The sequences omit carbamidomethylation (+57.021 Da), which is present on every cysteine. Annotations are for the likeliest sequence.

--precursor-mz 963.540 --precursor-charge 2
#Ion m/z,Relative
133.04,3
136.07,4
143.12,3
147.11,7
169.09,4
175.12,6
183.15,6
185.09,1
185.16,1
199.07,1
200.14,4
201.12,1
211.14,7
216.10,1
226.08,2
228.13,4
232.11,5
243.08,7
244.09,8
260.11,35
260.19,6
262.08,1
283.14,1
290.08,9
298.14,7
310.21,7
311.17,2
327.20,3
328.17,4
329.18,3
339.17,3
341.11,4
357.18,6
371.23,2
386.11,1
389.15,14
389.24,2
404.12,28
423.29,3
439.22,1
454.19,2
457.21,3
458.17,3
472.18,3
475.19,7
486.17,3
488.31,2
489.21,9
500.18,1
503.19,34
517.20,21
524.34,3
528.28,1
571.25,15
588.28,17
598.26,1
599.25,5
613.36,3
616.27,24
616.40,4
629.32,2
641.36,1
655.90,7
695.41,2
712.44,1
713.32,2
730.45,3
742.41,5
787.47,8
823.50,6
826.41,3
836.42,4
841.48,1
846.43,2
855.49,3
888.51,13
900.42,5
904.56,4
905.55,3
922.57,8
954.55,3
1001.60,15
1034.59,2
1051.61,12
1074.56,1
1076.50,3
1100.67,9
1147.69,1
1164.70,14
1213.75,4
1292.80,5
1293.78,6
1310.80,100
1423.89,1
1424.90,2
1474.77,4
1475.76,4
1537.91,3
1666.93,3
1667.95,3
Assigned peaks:
ion	m/z
y1 +K	147.11
y2 +I	260.19
y3 +E	389.24
y4 +V	488.31
y5 +K	616.40
y6 +N	730.45
y7 +G	787.47
y8 +T	888.51
y9 +L	1001.60
y10 +V	1100.67
y11 +I	1213.75
y12 +P	1310.80
y12²⁺	655.90
y13 +I	1423.89
y13²⁺	712.44
y14 +N	1537.91
b2 +VC	260.11
b3 +E	389.15
b4 +N	503.19
b5 +I	616.27
b6 +P	713.32
b7 +I	826.41
y3-H2O	371.23
y12-H2O	1292.80
y12-NH3	1293.78
b4-NH3	486.17
b5-H2O	598.26
b5-NH3	599.25
a2	232.11
a4	475.19
a5	588.28
int. IP-CO	183.15
int. NI-CO	200.14
int. IP	211.14
int. EN-CO	216.10
int. EN-H2O	226.08
int. NI	228.13
int. EN	244.09
int. CE-CO	262.08
int. CE	290.08
int. PIV	310.21
int. ENI-H2O	339.17
int. ENI	357.18
int. CEN-H2O	386.11
int. CEN	404.12
int. IPIV	423.29
int. CENI	517.20
int. PIVLT	524.34
imm C(cam)	133.04
Interpretation: VCENIPIVLTGNKVEIK [high]
Mods: only the fixed ones
Explained intensity: 71%
Backbone bonds with an ion: 15 of 16
Protein match: GTP-binding nuclear protein (PTTT1_LOCUS23564, A0A8J9X2M1)
Position in protein: 99-115
Order not fixed by the main ion series: V1-C2

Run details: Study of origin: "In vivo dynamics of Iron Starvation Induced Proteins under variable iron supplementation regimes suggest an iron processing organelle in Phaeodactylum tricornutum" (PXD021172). Sample from Phaeodactylum tricornutum. Peptides were generated by digestion with trypsin. Acquisition was done on Q Exactive Plus.